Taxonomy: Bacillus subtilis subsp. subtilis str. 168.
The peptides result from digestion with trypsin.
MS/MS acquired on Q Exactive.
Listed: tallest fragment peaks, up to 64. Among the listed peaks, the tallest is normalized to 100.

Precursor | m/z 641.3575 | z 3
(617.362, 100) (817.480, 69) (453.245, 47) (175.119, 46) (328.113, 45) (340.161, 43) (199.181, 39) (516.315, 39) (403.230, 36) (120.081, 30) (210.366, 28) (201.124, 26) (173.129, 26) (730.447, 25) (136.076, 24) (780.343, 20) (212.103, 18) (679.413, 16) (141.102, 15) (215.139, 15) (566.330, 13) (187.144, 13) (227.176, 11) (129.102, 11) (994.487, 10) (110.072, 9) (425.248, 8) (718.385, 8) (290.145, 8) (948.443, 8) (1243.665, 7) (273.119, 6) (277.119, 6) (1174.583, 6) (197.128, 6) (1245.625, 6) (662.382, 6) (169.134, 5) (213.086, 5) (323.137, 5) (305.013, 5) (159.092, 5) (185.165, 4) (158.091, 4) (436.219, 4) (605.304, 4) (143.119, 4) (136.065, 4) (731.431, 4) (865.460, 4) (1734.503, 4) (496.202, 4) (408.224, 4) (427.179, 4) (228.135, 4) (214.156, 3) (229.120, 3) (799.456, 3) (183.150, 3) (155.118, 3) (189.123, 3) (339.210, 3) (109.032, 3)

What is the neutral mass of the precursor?
It comes to 1921.051 Da, via (m/z − 1.00728) × 3.

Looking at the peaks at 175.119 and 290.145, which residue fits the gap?
The gap is 115.026, which matches aspartate (D), residue mass 115.027.

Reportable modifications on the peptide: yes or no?
Modifications to report: none.

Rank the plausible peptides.
  LLPNQLPDDVSITLIDR	very high

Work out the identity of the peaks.
158.091 -> y(1)-NH3, 173.129 -> int SI-CO, 175.119 -> y(1), 187.144 -> int IT-CO, 197.128 -> int IT-H2O, 199.181 -> a(2), 201.124 -> int SI, 212.103 -> int PN, 213.086 -> int PD, 215.139 -> int IT, 227.176 -> b(2), 229.120 -> int ID, 273.119 -> y(2)-NH3, 290.145 -> y(2), 328.113 -> int PDD, 340.161 -> int PNQ, 403.230 -> y(3), 453.245 -> int LPNQ, 516.315 -> y(4), 566.330 -> b(5), 617.362 -> y(5), 662.382 -> b(6)-NH3, 679.413 -> b(6), 730.447 -> y(6), 817.480 -> y(7), 1243.665 -> y(11)